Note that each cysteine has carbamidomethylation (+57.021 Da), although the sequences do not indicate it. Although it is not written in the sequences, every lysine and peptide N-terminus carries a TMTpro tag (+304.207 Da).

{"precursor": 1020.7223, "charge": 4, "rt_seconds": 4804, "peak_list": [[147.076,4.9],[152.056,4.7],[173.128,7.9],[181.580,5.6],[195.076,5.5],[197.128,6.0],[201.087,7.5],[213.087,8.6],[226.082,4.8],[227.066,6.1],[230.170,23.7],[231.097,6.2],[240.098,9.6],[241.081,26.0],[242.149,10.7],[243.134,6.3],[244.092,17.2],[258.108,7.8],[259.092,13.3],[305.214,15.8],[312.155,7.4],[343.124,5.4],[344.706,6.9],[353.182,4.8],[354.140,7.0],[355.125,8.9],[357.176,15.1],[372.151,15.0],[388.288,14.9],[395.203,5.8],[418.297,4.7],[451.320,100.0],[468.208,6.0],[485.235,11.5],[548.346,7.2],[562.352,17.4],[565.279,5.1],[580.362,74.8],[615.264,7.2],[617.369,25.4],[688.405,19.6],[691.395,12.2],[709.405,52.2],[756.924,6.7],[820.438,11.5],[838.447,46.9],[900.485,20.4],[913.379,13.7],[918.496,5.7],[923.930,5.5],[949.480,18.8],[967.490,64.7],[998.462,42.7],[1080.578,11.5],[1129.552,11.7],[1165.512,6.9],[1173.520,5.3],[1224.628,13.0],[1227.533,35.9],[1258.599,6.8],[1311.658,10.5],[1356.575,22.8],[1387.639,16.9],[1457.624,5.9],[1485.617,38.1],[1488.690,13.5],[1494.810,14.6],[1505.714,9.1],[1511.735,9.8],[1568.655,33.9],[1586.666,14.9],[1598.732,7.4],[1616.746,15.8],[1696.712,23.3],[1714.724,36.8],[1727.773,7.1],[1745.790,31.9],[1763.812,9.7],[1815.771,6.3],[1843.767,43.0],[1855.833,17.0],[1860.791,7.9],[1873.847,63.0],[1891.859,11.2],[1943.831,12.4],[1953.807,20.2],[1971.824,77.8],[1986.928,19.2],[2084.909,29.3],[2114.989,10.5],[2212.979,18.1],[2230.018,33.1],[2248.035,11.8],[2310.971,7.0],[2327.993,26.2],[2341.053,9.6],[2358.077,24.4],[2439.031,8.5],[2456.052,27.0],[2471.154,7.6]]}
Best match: SRS[+79.9663]APDGGDEETQEQLQDQIAESGSIEEEEK
ID confidence: 0.98
Other contenders: none
Mods: phosphorylation on S3; Monoisotopic mass: 4078.8625 Da; Mass error: -0.6 ppm; Backbone bonds with an ion: 22 of 30; Species: Mus musculus; Neutral mass: 4078.860 Da
Fragment ions: 201.087 = internal AE, 213.087 = internal PD, 231.097 = internal ET, 240.098 = internal QE-H2O, 241.081 = internal EE-H2O, 242.149 = internal QL, 243.134 = internal IE, 244.092 = internal QD, 258.108 = internal QE, 259.092 = internal EE, 305.214 = tag ion, 344.706 = b4-H3PO4²⁺, 357.176 = internal LQD, 372.151 = internal QDQ, 451.320 = y1, 485.235 = internal QLQD, 548.346 = b2, 562.352 = y2-H2O, 565.279 = b9-H3PO4²⁺, 580.362 = y2, 617.369 = b3-H3PO4, 688.405 = b4-H3PO4, 691.395 = y3-H2O, 709.405 = y3, 820.438 = y4-H2O, 838.447 = y4, 900.485 = b6-H3PO4, 913.379 = b14-H2O²⁺, 949.480 = y5-H2O, 967.490 = y5, 998.462 = b6, 1080.578 = y6, 1129.552 = b9-H3PO4, 1224.628 = y8, 1227.533 = b9, 1258.599 = b10-H3PO4, 1311.658 = y9, 1356.575 = b10, 1387.639 = b11-H3PO4, 1457.624 = a11, 1485.617 = b11, 1488.690 = b12-H3PO4, 1511.735 = y11, 1568.655 = b12-H2O, 1586.666 = b12, 1616.746 = b13-H3PO4, 1696.712 = b13-H2O, 1714.724 = b13, 1745.790 = b14-H3PO4, 1815.771 = a14, 1843.767 = b14, 1873.847 = b15-H3PO4, 1943.831 = a15, 1953.807 = b15-H2O, 1971.824 = b15, 1986.928 = b16-H3PO4, 2084.909 = b16, 2114.989 = b17-H3PO4, 2212.979 = b17, 2230.018 = b18-H3PO4, 2310.971 = b18-NH3, 2327.993 = b18, 2358.077 = b19-H3PO4, 2439.031 = b19-NH3, 2456.052 = b19, 2471.154 = b20-H3PO4

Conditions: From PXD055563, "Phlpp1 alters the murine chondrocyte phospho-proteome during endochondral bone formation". Organism of origin: Mus musculus. Experimental condition: material: chondrocytes; extract: phosphopeptide enriched (Fe-NTA); fraction: 10. The protease here was trypsin. The peptides were measured on Orbitrap Fusion Lumos.